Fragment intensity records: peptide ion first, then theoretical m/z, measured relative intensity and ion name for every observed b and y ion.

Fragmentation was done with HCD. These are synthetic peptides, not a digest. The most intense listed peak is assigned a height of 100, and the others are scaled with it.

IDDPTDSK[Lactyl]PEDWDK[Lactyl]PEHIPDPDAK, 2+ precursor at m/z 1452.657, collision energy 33
218.150 39 y(2)
430.230 100 y(4)
642.309 79 y(6)
657.273 13 b(6)
744.305 17 b(7)
755.393 17 y(7)
944.421 32 b(8)
980.950 10 y(16) 2+
1118.548 35 y(10)
1318.664 21 y(11)
1960.892 21 y(16)

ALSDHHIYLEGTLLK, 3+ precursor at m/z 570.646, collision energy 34
147.113 80 y(1)
185.128 46 b(2)
187.144 12 y(3) 2+
260.197 76 y(2)
272.160 9 b(3)
331.156 6 b(6) 2+
373.281 20 y(3)
387.698 7 b(7) 2+
469.230 22 b(8) 2+
474.329 6 y(4)
524.246 8 b(5)
525.772 10 b(9) 2+
531.350 45 y(5)
593.845 23 y(10) 2+
618.804 12 b(11) 2+
660.393 44 y(6)
661.305 73 b(6)
662.375 40 y(11) 2+
719.888 3 y(12) 2+
763.404 70 y(13) 2+
773.477 59 y(7)
774.389 35 b(7)
819.946 14 y(14) 2+
936.540 100 y(8)
937.453 15 b(8)
1049.624 63 y(9)
1050.537 5 b(9)
1179.579 4 b(10)
1186.683 44 y(10)

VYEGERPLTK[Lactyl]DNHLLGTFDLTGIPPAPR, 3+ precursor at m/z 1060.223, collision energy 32
175.119 17 y(1)
272.172 18 y(2)
354.214 4 y(7) 2+
440.262 4 y(4)
449.203 2 b(4)
537.314 100 y(5)
650.398 2 y(6)
707.420 15 y(7)
734.347 8 b(6)
806.392 59 b(13) 2+
808.468 12 y(8)
831.400 1 b(7)
852.975 13 y(16) 2+
862.934 47 b(14) 2+
909.997 2 y(17) 2+
919.476 44 b(15) 2+
921.552 19 y(9)
944.484 2 b(8)
947.987 12 b(16) 2+
998.510 3 b(17) 2+
1036.579 2 y(10)
1067.568 6 y(19) 2+
1072.045 6 b(18) 2+
1118.092 2 y(20) 2+
1129.558 17 b(19) 2+
1183.647 11 y(11)
1236.624 2 b(21) 2+
1245.647 15 b(10)
1265.135 3 b(22) 2+
1284.695 9 y(12)
1321.677 36 b(23) 2+
1341.716 38 y(13)
1360.674 9 b(11)
1454.800 28 y(14)
1458.764 4 y(26) 2+
1474.717 7 b(12)
1567.884 5 y(15)
1611.776 7 b(13)
1704.943 1 y(16)
1837.944 1 b(15)

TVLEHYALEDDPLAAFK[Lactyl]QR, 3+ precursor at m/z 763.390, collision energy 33
175.119 16 y(1)
201.123 17 b(2)
303.178 11 y(2)
314.207 4 b(3)
325.685 5 y(4) 2+
361.203 2 y(5) 2+
396.722 1 y(6) 2+
443.250 1 b(4)
464.250 1 b(8) 2+
501.790 8 y(8) 2+
503.294 24 y(3)
528.772 2 b(9) 2+
580.309 11 b(5)
643.799 6 b(11) 2+
650.362 46 y(4)
692.325 4 b(12) 2+
721.399 82 y(5)
743.372 14 b(6)
748.867 1 b(13) 2+
773.399 1 y(13) 2+
792.436 100 y(6)
814.409 22 b(7)
905.520 25 y(7)
927.493 18 b(8)
1002.573 25 y(8)
1056.536 8 b(9)
1057.526 6 b(18) 2+
1117.600 2 y(9)
1171.563 8 b(10)
1232.627 2 y(10)
1286.590 52 b(11)
1383.643 1 b(12)
1496.727 1 b(13)

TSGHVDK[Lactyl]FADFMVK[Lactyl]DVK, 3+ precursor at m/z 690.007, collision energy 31
147.113 46 y(1)
189.087 13 b(2)
246.181 27 y(2)
361.208 20 y(3)
396.220 9 y(6) 2+
399.193 100 b(7) 2+
472.727 19 b(8) 2+
482.236 23 b(5)
508.246 2 b(9) 2+
561.324 60 y(4)
565.759 10 b(10) 2+
597.263 19 b(6)
660.393 77 y(5)
754.348 4 b(13) 2+
791.433 79 y(6)
797.379 44 b(7)
938.502 34 y(7)
944.447 28 b(8)
983.983 7 y(16) 2+
1015.484 16 b(9)
1053.529 20 y(8)
1124.566 13 y(9)
1130.511 28 b(10)
1271.634 2 y(10)
1277.580 7 b(11)
1408.620 3 b(12)

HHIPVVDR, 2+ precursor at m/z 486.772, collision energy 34
175.119 47 y(1)
275.125 46 b(2)
292.669 1 b(5) 2+
293.171 1 y(5) 2+
342.203 2 b(6) 2+
388.209 9 b(3)
389.214 5 y(3)
418.243 5 y(7) 2+
585.336 100 y(5)
698.420 43 y(6)
835.478 18 y(7)

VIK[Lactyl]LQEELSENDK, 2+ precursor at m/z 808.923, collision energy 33
147.113 13 y(1)
213.160 20 b(2)
262.140 12 y(2)
376.183 29 y(3)
413.276 100 b(3)
482.217 4 y(8) 2+
505.225 18 y(4)
526.360 7 b(4)
546.246 2 y(9) 2+
592.257 53 y(5)
702.846 7 y(11) 2+
705.341 33 y(6)
834.384 33 y(7)
963.427 53 y(8)
1091.485 64 y(9)
1204.569 98 y(10)
1404.685 53 y(11)

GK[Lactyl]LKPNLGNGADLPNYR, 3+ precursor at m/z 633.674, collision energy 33
175.119 8 y(1)
258.145 38 b(2)
275.143 11 y(4) 2+
331.685 2 y(5) 2+
338.182 4 y(2)
355.713 1 b(6) 2+
371.229 17 b(3)
412.255 2 b(7) 2+
440.766 2 b(8) 2+
452.225 6 y(3)
497.788 2 b(9) 2+
499.324 1 b(4)
526.298 10 b(10) 2+
549.278 100 y(4)
596.377 1 b(5)
619.330 1 b(12) 2+
662.362 50 y(5)
700.849 4 y(13) 2+
710.420 12 b(6)
764.897 4 y(14) 2+
777.389 55 y(6)
821.439 1 y(15) 2+
823.504 9 b(7)
848.426 12 y(7)
880.525 11 b(8)
905.448 22 y(8)
921.497 1 y(16) 2+
994.568 3 b(9)
1019.490 12 y(9)
1051.589 2 b(10)
1076.512 9 y(10)
1189.596 2 y(11)
1237.654 5 b(12)
1303.639 1 y(12)
1350.738 1 b(13)
1400.692 2 y(13)

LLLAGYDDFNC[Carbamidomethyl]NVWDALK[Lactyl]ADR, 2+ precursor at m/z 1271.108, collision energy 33
175.119 59 y(1)
227.175 92 b(2)
290.146 15 y(2)
340.259 22 b(3)
361.183 43 y(3)
411.297 3 b(4)
468.318 3 b(5)
561.299 47 y(4)
631.381 1 b(6)
674.383 25 y(5)
745.420 100 y(6)
746.408 51 b(7)
860.447 47 y(7)
861.435 27 b(8)
1046.526 67 y(8)
1145.595 18 y(9)
1259.638 20 y(10)

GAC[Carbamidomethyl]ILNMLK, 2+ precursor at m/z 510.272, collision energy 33
129.066 19 b(2)
147.113 34 y(1)
260.197 25 y(2)
289.096 56 b(3)
391.237 20 y(3)
402.181 3 b(4)
446.243 8 y(7) 2+
505.280 50 y(4)
618.364 100 y(5)
731.448 61 y(6)
891.479 30 y(7)

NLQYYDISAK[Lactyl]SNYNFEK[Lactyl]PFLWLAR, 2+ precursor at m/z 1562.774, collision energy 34
175.119 19 y(1)
228.134 16 b(2)
246.156 12 y(2)
356.193 50 b(3)
359.240 15 y(3)
519.256 22 b(4)
545.319 23 y(4)
797.346 11 b(6)
805.472 7 y(6)
902.525 100 y(7)
910.430 7 b(7)
1102.641 20 y(8)
1231.683 15 y(9)
1378.752 16 y(10)
1492.795 18 y(11)
1769.901 14 y(13)
1856.933 17 y(14)

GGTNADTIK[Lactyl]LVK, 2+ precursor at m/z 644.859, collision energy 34
115.050 3 b(2)
147.113 62 y(1)
216.098 32 b(3)
246.181 26 y(2)
330.141 5 b(4)
359.265 35 y(3)
401.178 13 b(5)
559.381 57 y(4)
672.465 26 y(5)
773.513 51 y(6)
888.540 100 y(7)
959.577 68 y(8)
1073.620 22 y(9)

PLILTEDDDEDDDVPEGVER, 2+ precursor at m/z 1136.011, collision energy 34
175.119 24 y(1)
211.144 100 b(2)
304.162 6 y(2)
324.228 47 b(3)
403.230 2 y(3)
437.312 9 b(4)
460.251 20 y(4)
538.360 2 b(5)
686.347 57 y(6)
785.415 37 y(7)
900.442 15 y(8)
1015.469 11 y(9)
1130.496 10 y(10)
1259.539 10 y(11)
1374.566 11 y(12)
1489.593 8 y(13)
1604.619 14 y(14)
1733.662 7 y(15)
1834.710 14 y(16)
1947.794 6 y(17)